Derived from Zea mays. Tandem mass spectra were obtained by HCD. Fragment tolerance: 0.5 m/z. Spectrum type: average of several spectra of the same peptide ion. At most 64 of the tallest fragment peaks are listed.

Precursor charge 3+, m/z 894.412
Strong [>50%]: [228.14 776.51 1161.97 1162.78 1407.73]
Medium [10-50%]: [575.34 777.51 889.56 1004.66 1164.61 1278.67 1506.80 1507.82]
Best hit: NLMPQAYDELVENC(cam)N(deam)ILESHYK
Estimated confidence: moderate
Alternative assignments: NLMPQAYDELVEN(deam)C(cam)NILESHYK, very low
Same sequence; the site is what is uncertain.
From protein: Pyruvate, phosphate dikinase 1, chloroplastic (PPDK1, P11155)
Residues: 370-391
Taxon: Zea mays
What each peak is under the best match: 228.14 -> b2, 776.51 -> y6, 1407.73 -> y11, 1161.97 -> y19++, 1278.67 -> y10, 1506.80 -> y12, 777.51 -> y6 M+1, 889.56 -> y7, 1164.61 -> y9, 1507.82 -> y12 M+1, 1004.66 -> y8